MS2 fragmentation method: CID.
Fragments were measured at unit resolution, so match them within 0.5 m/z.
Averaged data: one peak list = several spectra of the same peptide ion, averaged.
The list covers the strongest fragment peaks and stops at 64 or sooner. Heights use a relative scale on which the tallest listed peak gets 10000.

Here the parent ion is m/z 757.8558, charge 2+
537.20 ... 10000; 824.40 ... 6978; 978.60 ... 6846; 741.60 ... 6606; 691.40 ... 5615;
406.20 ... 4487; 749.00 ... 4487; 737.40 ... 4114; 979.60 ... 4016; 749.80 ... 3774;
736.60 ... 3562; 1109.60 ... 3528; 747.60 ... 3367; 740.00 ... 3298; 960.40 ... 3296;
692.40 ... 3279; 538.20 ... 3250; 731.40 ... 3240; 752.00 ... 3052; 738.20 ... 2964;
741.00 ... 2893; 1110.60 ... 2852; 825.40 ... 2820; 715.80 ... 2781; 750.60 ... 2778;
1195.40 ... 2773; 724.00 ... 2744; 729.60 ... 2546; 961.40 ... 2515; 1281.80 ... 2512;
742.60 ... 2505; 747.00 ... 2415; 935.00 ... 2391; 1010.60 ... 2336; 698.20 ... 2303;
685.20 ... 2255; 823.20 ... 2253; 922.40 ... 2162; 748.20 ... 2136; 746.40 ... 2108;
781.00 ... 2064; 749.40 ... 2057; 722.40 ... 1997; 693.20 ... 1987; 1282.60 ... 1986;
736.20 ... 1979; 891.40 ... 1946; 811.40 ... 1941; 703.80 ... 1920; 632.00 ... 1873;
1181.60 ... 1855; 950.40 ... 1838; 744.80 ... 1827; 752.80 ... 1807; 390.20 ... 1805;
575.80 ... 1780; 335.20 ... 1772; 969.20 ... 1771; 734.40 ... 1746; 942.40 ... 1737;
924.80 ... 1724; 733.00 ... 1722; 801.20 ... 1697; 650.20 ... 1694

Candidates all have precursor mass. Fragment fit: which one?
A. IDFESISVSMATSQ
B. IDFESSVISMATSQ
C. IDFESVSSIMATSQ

It's C: IDFESVSSIMATSQ. Matched b and y ions by option: 8 for A, 9 for B and 11 for C.

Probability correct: 0.99
Assigned peaks:
y3 335.20
y4 406.20
y5 537.20
y5 M+1 538.20
b6 691.40
b6 M+1 692.40
y7 737.40
prec-H2O²⁺ 749.00
y8 824.40
y8 M+1 825.40
b9 978.60
b9 M+1 979.60
y10 1010.60
b10 1109.60
b10 M+1 1110.60